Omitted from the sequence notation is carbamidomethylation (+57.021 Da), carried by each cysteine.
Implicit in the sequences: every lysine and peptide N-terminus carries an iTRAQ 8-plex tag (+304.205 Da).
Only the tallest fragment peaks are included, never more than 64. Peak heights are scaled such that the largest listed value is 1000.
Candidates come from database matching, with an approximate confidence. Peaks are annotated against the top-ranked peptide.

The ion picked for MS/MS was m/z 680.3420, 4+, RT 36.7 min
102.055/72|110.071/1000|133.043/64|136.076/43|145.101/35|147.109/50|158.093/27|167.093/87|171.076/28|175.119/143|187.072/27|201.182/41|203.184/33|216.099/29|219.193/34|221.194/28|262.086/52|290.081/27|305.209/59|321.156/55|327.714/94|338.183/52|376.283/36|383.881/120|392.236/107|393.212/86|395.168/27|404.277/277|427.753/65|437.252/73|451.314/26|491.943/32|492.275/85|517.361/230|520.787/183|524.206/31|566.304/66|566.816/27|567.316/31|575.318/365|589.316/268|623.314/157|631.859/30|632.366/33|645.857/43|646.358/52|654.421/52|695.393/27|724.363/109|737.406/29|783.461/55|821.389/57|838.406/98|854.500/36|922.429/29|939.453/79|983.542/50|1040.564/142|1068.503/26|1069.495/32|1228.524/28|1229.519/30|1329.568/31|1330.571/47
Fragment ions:
102.055: immonium E
110.071: immonium H
133.043: immonium C(cam)
136.076: immonium Y
158.093: y1-NH3
175.119: y1
187.072: int EG
216.099: int TN
262.086: int TC
290.081: int CE
321.156: y2-NH3
327.714: b3(2+)
338.183: y2
376.283: a1
392.236: b4(2+)
393.212: b8(3+)
395.168: int AEGH
404.277: b1
427.753: b5(2+)
437.252: y3
492.275: b6(2+)
517.361: b2
520.787: b7(2+)
589.316: b8(2+)
623.314: y5
645.857: b9(2+)
646.358: b9(2+)+i
654.421: b3
695.393: b10(2+)
724.363: y6
783.461: b4
821.389: y7-NH3
838.406: y7
854.500: b5
922.429: y8-NH3
939.453: y8
983.542: b6
1040.564: b7
1068.503: y9
1228.524: y10
1229.519: y10+i
1329.568: y11
1330.571: y11+i
Putative peptide: VLHEAEGHIVTCETNTGEVYR
Chance of being right: 0.99
Other contenders: n/a
PTMs: only the fixed ones; Chemical formula: C109[13C]7H184N33[15N]O39S; Theoretical neutral mass: 2717.3386 Da; Matched intensity: 78%; Bond coverage: 19 of 20; Protein: Small nuclear ribonucleoprotein Sm D3 (SNRPD3, A0A452DKT5); Measured neutral mass: 2717.339 Da

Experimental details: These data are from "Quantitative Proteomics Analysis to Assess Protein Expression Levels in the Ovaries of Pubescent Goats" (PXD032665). The sample originates from Capra hircus. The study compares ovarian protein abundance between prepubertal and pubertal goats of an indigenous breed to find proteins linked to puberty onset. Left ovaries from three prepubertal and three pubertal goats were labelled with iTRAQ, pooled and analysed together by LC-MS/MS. Recorded for this sample: strain: Anhui white goat; material: ovary; itraq mix: prepubertal and pubertal ovaries. The protein sample was treated with trypsin for digestion. MS/MS acquired on Q Exactive HF.